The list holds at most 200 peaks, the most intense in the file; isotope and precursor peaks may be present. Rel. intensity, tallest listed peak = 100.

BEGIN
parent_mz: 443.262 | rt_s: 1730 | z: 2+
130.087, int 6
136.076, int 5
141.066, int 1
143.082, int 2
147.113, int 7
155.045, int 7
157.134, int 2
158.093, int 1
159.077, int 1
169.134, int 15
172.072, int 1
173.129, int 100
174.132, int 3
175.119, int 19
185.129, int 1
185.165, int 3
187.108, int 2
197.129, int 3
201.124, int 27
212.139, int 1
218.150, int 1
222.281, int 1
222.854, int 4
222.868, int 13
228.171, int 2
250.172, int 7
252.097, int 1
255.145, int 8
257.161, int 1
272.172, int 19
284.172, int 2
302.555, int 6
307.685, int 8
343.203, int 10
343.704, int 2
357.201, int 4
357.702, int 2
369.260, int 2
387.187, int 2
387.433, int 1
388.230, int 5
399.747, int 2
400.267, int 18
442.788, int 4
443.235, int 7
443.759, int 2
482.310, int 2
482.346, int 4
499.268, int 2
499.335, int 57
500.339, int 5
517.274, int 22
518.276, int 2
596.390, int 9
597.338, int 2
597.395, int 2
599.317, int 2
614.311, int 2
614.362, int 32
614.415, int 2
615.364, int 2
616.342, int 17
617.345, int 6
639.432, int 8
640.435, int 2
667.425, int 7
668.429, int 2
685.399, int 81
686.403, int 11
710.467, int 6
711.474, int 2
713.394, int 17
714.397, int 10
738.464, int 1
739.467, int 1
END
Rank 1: SLADVKPR 0.99
Molecular formula: C38H68N12O12
Calculated mass: 884.5080 Da
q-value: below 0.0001
Order taken from the database: A3-D4
Assigned peaks:
- a2, 173.129
- y6, 685.399
- y4, 499.335
- b2, 201.124
- y1, 175.119
- y2, 272.172
- y3, 400.267
- y6 M+1, 686.403
- y6²⁺, 343.203
- y2-NH3, 255.145
- y4²⁺, 250.172
- y4 M+1, 500.339
- a2 M+1, 174.132
- int VK, 228.171
- b4, 387.187
- y4-NH3, 482.310
- y5-NH3, 597.338
- int LA-CO, 157.134
- y6²⁺ M+1, 343.704
- y7²⁺, 399.747
- y1-NH3, 158.093
- int LA, 185.129
Likely co-fragmented peptide: GNPVENVR, 2+, precursor 442.73. Ions: b2 172.072, y3 388.230, y4 517.274, y5 616.342, y6 713.394

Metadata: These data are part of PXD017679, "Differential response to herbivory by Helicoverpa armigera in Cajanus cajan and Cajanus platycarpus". Organism of origin: Cajanus cajan. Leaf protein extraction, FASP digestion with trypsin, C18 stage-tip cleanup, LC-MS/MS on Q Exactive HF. The proteins were cleaved with trypsin. Spectra were acquired on Q Exactive HF.